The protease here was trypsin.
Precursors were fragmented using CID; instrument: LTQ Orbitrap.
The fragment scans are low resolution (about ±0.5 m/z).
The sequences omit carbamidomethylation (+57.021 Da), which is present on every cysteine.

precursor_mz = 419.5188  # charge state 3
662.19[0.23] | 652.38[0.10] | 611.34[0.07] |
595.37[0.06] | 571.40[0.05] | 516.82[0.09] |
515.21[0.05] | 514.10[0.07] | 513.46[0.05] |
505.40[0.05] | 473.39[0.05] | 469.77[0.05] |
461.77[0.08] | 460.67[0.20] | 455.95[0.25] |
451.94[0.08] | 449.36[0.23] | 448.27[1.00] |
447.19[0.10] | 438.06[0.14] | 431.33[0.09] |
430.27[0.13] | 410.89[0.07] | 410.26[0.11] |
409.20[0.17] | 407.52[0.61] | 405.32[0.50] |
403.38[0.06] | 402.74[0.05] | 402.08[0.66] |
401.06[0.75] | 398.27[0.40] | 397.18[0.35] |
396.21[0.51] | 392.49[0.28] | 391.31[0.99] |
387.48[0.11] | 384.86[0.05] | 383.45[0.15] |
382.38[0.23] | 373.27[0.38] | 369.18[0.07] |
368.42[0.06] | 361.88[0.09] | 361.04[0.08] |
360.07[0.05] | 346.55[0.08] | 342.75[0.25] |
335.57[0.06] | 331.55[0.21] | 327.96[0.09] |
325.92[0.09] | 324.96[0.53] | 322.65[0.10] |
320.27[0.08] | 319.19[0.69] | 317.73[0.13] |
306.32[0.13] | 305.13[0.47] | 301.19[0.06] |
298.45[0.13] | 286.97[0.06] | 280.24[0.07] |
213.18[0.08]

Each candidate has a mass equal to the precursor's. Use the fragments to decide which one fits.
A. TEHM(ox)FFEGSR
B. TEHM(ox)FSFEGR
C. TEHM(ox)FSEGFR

Option A: TEHM(ox)FFEGSR. Number of matched b and y ions: 11 for A, 9 for B and 8 for C.

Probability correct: 95%
Interpreted peaks: 213.18 = b2-H2O, 298.45 = y5 2+, 301.19 = y3-H2O, 319.19 = y3, 331.55 = b5 2+, 405.32 = b6 2+, 430.27 = y4-H2O, 448.27 = y4, 449.36 = y4 isotope, 469.77 = b7 2+, 595.37 = y5, 662.19 = b5